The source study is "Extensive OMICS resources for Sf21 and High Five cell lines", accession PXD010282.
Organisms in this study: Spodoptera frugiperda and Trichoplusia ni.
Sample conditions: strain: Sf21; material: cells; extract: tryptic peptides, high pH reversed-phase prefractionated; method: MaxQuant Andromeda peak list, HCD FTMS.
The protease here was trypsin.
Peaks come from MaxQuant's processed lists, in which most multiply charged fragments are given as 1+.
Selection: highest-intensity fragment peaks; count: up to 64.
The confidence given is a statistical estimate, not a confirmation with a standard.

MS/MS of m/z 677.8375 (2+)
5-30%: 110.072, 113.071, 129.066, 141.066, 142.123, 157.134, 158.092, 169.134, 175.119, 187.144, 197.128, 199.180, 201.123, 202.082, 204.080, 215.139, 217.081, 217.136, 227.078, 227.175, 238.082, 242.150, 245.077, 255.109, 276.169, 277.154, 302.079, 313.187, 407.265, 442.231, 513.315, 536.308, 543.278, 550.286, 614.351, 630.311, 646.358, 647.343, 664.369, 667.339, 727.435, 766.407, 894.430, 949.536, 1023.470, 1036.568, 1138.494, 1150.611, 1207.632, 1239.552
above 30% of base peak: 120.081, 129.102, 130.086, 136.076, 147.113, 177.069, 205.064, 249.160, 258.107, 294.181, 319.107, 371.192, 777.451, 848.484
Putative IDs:
1) M[+15.9949]GNSTAIQEIFK | 99%
Mods: oxidation on M1 | Monoisotopic mass: 1353.6599 Da | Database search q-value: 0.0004 | Protein match: Tubulin beta chain (SFRICE_014920, A0A2H1VXQ4) | Organism: Spodoptera frugiperda | Termini: one end was not made by the enzyme | Stretches of unproven order: none
Peak identities: immonium F 120.081, y1-H2O 129.102, y1-NH3 130.086, b2-CH4SO 141.066, y1 147.113, a2 177.069, int. NS 202.082, b2 205.064, int. IQ 242.150, b3-CH4SO 255.109, int. QE 258.107, y2-H2O 276.169, y2-NH3 277.154, y2 294.181, b3-NH3 302.079, int. AIQ 313.187, b3 319.107, int. IQE 371.192, y3 407.265, int. AIQE 442.231, y4 536.308, y5-H2O 646.358, y5-NH3 647.343, y5 664.369, y6 777.451, y7 848.484, y8 949.536, y9 1036.568, y10 1150.611, y11 1207.632